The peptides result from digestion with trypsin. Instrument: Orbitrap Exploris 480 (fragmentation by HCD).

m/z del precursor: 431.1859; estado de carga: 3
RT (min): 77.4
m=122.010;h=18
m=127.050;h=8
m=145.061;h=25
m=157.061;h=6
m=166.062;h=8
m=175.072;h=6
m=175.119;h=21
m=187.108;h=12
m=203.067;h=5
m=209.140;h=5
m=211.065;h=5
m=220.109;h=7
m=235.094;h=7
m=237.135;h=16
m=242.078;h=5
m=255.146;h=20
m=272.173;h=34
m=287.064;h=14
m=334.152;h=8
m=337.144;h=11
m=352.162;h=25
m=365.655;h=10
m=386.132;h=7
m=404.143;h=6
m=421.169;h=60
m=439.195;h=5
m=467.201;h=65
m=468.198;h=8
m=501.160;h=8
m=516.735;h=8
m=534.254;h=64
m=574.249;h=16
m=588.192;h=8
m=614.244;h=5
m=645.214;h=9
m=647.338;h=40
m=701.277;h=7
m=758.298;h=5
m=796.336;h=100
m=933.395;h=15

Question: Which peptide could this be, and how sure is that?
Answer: GSDVHC[Methylthio]ILC[Methylthio]PR
Confidence in the match: 99%

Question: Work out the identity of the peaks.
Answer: y1 175.119 | y2 272.173 | y3 421.169 | y4 534.254 | y5 647.338 | y6 796.336 | y7 933.395 | y7^2 467.201 | y8^2 516.735 | y9^2 574.249 | b2 145.061 | b6 645.214 | b7 758.298 | y2-NH3 255.146 | y3-NH3 404.143 | b2-H2O 127.050 | b3-H2O 242.078 | internal SD-CO 175.072 | internal SD 203.067 | internal VH-CO 209.140 | internal VH 237.135 | internal HC[Methylthio] 287.064 | internal DVH 352.162 | internal VHC[Methylthio] 386.132 | internal SDVH 439.195 | internal DVHC[Methylthio] 501.160

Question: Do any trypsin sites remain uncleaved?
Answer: No missed cleavages.

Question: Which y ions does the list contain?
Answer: y1, y2, y3, y4, y5, y6, y7, y8 and y9.

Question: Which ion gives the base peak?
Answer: The signal at m/z 796.336 is annotated y6: the last 6 residues (CILCPR), charge 1+.